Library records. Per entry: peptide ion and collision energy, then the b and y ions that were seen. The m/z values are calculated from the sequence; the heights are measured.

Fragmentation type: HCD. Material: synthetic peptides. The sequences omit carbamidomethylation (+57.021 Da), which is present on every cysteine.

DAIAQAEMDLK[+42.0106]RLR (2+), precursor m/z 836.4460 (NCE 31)
m=175.119 i=27 <y1>
m=187.071 i=11 <b2>
m=288.203 i=8 <y2>
m=300.155 i=35 <b3>
m=371.193 i=18 <b4>
m=444.304 i=2 <y3>
m=487.284 i=18 <y7^2+>
m=499.251 i=6 <b5>
m=570.288 i=7 <b6>
m=587.324 i=8 <y9^2+>
m=614.410 i=1 <y4>
m=651.353 i=7 <y10^2+>
m=686.872 i=17 <y11^2+>
m=699.331 i=6 <b7>
m=727.494 i=46 <y5>
m=743.414 i=8 <y12^2+>
m=778.932 i=100 <y13^2+>
m=830.371 i=2 <b8>
m=842.521 i=5 <y6>
m=945.398 i=5 <b9>
m=973.561 i=5 <y7>
m=1102.604 i=3 <y8>
m=1173.641 i=6 <y9>
m=1301.699 i=3 <y10>
m=1372.737 i=3 <y11>
m=1384.689 i=5 <b12>
m=1497.773 i=5 <b13>

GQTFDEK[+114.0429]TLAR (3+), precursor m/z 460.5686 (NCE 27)
m=175.119 i=13 <y1>
m=180.124 i=1 <y3^2+>
m=186.087 i=41 <b2>
m=230.648 i=3 <y4^2+>
m=246.156 i=30 <y2>
m=287.135 i=7 <b3>
m=351.716 i=11 <y5^2+>
m=359.240 i=40 <y3>
m=416.238 i=6 <y6^2+>
m=460.288 i=100 <y4>
m=473.751 i=18 <y7^2+>
m=547.285 i=26 <y8^2+>
m=597.809 i=45 <y9^2+>
m=661.839 i=2 <y10^2+>
m=678.273 i=3 <b6>
m=702.426 i=17 <y5>
m=831.468 i=17 <y6>
m=920.411 i=1 <b7>
m=946.495 i=53 <y7>
m=1021.458 i=1 <b8>
m=1093.564 i=2 <y8>

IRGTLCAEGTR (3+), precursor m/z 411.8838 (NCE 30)
m=175.119 i=26 <y1>
m=270.192 i=4 <b2>
m=271.176 i=3 <b5^2+>
m=276.167 i=6 <y2>
m=327.214 i=1 <b3>
m=333.188 i=78 <y3>
m=347.153 i=4 <y6^2+>
m=351.192 i=1 <b6^2+>
m=428.262 i=40 <b4>
m=462.231 i=75 <y4>
m=533.268 i=100 <y5>
m=541.346 i=74 <b5>
m=560.780 i=1 <y10^2+>
m=693.298 i=29 <y6>
m=701.376 i=18 <b6>
m=772.413 i=10 <b7>

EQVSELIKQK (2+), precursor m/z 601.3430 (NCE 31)
m=147.113 i=13 <y1>
m=258.108 i=58 <b2>
m=275.171 i=19 <y2>
m=357.177 i=9 <b3>
m=403.266 i=39 <y3>
m=423.258 i=10 <y7^2+>
m=472.792 i=14 <y8^2+>
m=516.350 i=22 <y4>
m=536.822 i=7 <y9^2+>
m=629.434 i=26 <y5>
m=686.336 i=5 <b6>
m=758.477 i=19 <y6>
m=845.509 i=100 <y7>
m=944.578 i=69 <y8>
m=1055.573 i=6 <b9>

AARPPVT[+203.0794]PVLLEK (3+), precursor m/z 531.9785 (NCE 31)
m=143.081 i=3 <b2>
m=147.113 i=75 <y1>
m=247.148 i=9 <b5^2+>
m=276.155 i=78 <y2>
m=296.682 i=9 <b6^2+>
m=299.183 i=100 <b3>
m=349.726 i=49 <y6^2+>
m=389.239 i=71 <y3>
m=396.235 i=13 <b4>
m=502.324 i=83 <y4>
m=592.357 i=61 <b6>
m=601.392 i=10 <y5>
m=698.445 i=97 <y6>

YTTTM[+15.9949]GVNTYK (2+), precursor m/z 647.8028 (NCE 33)
m=147.113 i=28 <y1>
m=265.118 i=55 <b2>
m=310.176 i=30 <y2>
m=341.182 i=1 <y6^2+>
m=366.166 i=2 <b3>
m=411.224 i=26 <y3>
m=414.700 i=12 <y7^2+>
m=465.223 i=28 <y8^2+>
m=467.214 i=2 <b4>
m=515.747 i=8 <y9^2+>
m=525.267 i=50 <y4>
m=566.271 i=3 <y10^2+>
m=624.335 i=12 <y5>
m=681.357 i=100 <y6>
m=770.339 i=1 <b7>
m=828.392 i=60 <y7>
m=884.382 i=2 <b8>
m=929.440 i=53 <y8>
m=1030.487 i=62 <y9>
m=1131.535 i=16 <y10>

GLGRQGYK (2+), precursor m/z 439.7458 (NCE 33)
m=147.113 i=64 <y1>
m=171.113 i=13 <b2>
m=228.134 i=3 <b3>
m=285.161 i=1 <b6^2+>
m=310.176 i=12 <y2>
m=354.693 i=14 <y6^2+>
m=367.198 i=8 <y3>
m=384.235 i=15 <b4>
m=411.235 i=21 <y7^2+>
m=495.256 i=7 <y4>
m=512.294 i=10 <b5>
m=569.315 i=43 <b6>
m=651.357 i=6 <y5>
m=708.379 i=100 <y6>
m=732.379 i=53 <b7>
m=821.463 i=2 <y7>

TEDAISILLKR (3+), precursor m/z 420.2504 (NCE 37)
m=175.119 i=45 <y1>
m=231.098 i=16 <b2>
m=265.195 i=6 <y4^2+>
m=303.214 i=16 <y2>
m=321.737 i=4 <y5^2+>
m=346.124 i=10 <b3>
m=365.253 i=10 <y6^2+>
m=416.298 i=37 <y3>
m=417.162 i=5 <b4>
m=421.795 i=4 <y7^2+>
m=529.382 i=64 <y4>
m=642.466 i=26 <y5>
m=729.498 i=100 <y6>
m=842.582 i=12 <y7>
m=913.619 i=3 <y8>

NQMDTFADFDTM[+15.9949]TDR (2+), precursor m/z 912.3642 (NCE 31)
m=175.119 i=27 <y1>
m=243.109 i=100 <b2>
m=290.146 i=3 <y2>
m=374.149 i=26 <b3>
m=391.194 i=8 <y3>
m=489.176 i=9 <b4>
m=538.229 i=2 <y4>
m=590.224 i=7 <b5>
m=639.277 i=28 <y5>
m=754.304 i=19 <y6>
m=901.372 i=30 <y7>
m=1016.399 i=41 <y8>
m=1087.436 i=57 <y9>
m=1234.505 i=32 <y10>
m=1335.552 i=21 <y11>
m=1433.535 i=3 <b12>
m=1450.579 i=27 <y12>
m=1581.620 i=18 <y13>